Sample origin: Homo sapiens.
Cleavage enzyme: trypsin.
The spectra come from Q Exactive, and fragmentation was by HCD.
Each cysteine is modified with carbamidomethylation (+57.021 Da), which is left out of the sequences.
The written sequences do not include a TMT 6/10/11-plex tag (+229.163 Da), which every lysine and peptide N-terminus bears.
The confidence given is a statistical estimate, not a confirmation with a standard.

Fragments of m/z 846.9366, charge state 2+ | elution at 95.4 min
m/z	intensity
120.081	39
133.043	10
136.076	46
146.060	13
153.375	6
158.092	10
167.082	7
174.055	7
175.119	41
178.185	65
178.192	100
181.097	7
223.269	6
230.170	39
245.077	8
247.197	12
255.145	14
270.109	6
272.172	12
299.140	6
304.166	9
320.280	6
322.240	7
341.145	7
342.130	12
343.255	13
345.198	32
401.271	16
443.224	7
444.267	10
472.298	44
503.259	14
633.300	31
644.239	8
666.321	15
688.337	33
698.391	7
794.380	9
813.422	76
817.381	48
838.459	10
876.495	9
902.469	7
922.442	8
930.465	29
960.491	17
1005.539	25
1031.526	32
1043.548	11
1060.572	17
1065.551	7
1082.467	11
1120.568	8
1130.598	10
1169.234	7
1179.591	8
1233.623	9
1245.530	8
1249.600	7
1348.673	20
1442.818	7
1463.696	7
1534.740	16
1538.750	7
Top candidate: DVEDEILW[Trp->Kynurenin]VGER
ID confidence: 90%
Alternatives: none
Mods: oxidation to kynurenine on W8; Formula: C71[13C]4H118N17[15N]O26; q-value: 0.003; Measured neutral mass: 1691.859 Da; Order taken from the database: V9-G10
Fragment annotation:
ion	m/z
y_1-NH3	158.092
y_1	175.119
whole tag	230.170
y_2	304.166
b_1	345.198
y_4-NH3	443.224
b_2	444.267
y_5-NH3	633.300
b_4	688.337
b_5	817.381
y_7	876.495
a_6	902.469
b_6	930.465
y_8	1005.539
b_7	1043.548
y_9	1120.568
b_8	1233.623
y_10	1249.600
y_11	1348.673